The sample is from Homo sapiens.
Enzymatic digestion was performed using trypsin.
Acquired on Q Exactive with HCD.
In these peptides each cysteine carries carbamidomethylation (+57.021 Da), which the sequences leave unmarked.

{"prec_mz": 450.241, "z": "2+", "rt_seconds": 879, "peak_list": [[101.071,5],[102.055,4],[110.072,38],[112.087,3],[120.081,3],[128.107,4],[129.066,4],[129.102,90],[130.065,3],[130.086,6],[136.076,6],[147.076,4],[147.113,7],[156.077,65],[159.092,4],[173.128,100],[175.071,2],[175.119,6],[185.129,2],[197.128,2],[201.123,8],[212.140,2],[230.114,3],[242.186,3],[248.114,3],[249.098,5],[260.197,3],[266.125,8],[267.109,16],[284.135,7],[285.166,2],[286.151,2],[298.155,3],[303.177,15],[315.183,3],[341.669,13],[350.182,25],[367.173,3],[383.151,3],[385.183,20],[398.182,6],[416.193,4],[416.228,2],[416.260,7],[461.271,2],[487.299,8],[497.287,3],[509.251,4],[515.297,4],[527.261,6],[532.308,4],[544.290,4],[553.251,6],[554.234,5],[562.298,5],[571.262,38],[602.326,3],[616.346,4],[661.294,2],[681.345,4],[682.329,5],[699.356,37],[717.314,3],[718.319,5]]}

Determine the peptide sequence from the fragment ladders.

The precursor appears at m/z 450.241 with charge 2+; its neutral mass is 898.467 Da.

y ions: C-terminus first, starting mass water plus a proton (19.018):
y1 156.077: +137.059 = H
y2 284.135: +128.058 = Q
y3 385.183: +101.048 = T
y4 571.262: +186.079 = W
y5 699.356: +128.094 = K
The gap from the last y ion to the whole peptide (MH+) is 200.12, which corresponds to a gap, perhaps L/I + S, or T + V

b series, read from the N-terminus, starting from a proton (1.007):
b2 201.123: +200.116 = a gap, perhaps L/I + S, or T + V
b4 515.297: +314.174 = a gap, perhaps K + W
b5 616.346: +101.049 = T
Mass difference, last b ion to MH+ minus H2O: 265.12 = a gap, perhaps H + Q

The steps fix [200.116]KWTQH, where a mass stands for residues that they leave open.

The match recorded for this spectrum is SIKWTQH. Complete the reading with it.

Gap 200.116 -> SI (200.116)
The whole peptide comes to 898.466 Da, against 898.467 measured.

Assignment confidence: 99%
Peaks accounted for: y1 +H (156.077) | y2 +Q (284.135) | y3 +T (385.183) | y4 +W (571.262) | y5 +K (699.356) | y5++ (350.182) | b2 +SI (201.123) | b4 +KW (515.297) | b5 +T (616.346) | y2-H2O (266.125) | y2-NH3 (267.109) | y3-H2O (367.173) | y4-H2O (553.251) | y4-NH3 (554.234) | y5-H2O (681.345) | y5-NH3 (682.329) | y5-NH3++ (341.669) | b4-H2O (497.287) | a2 (173.128) | a4 (487.299) | internal-TQ (230.114) | internal-IK (242.186) | internal-KW (315.183) | internal-WTQ-H2O (398.182) | internal-WTQ (416.193) | internal-KWT (416.228) | internal-KWTQ (544.290) | imm Q (101.071) | imm H (110.072) | imm W (159.092)